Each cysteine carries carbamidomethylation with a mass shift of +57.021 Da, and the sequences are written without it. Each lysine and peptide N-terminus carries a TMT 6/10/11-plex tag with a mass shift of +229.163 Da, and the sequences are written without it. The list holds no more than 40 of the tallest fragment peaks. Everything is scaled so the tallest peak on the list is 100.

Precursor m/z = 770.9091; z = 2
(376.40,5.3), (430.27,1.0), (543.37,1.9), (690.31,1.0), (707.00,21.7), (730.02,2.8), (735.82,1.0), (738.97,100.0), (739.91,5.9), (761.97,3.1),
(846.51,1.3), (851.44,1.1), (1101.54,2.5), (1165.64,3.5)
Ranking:
1. EALM[Oxidation]GVM[Oxidation]GDK | 0.90
Mods: oxidation on M4 and oxidation on M7
Precursor mass error: -0.4 ppm
Intensity explained: 10%
Backbone bonds with an ion: 5 of 9
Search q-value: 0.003
Precursor neutral mass: 1539.804 Da
Order not shown by the fragments: E1-A2, G5-V6, M7-D9
Peak assignments:
y1 +K	376.40
y6	851.44
b2 +EA	430.27
b3 +L	543.37
b4 +M[Oxidation]	690.31
b6 +GV	846.51
p-H2O^2	761.97

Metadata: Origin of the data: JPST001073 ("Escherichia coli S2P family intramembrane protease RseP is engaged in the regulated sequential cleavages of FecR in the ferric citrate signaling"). The sample comes from Escherichia coli. Conditions of this sample: strain: K-12 ΔrseA ΔrseP (KK377); material: cells; extract: membrane fraction; medium: L broth with 0.4% glucose, 1 mM IPTG, 1 mM cAMP; time: mid-log phase; method: TMT 6-plex, SPS-MS3, Orbitrap Fusion Lumos, CID ion trap MS2; tmt channels: RseP wild type and RseP(E23Q) mutant, 3 replicates each. Proteins were subjected to digestion with trypsin. Fragment masses are of low resolution, good to about 0.5 m/z.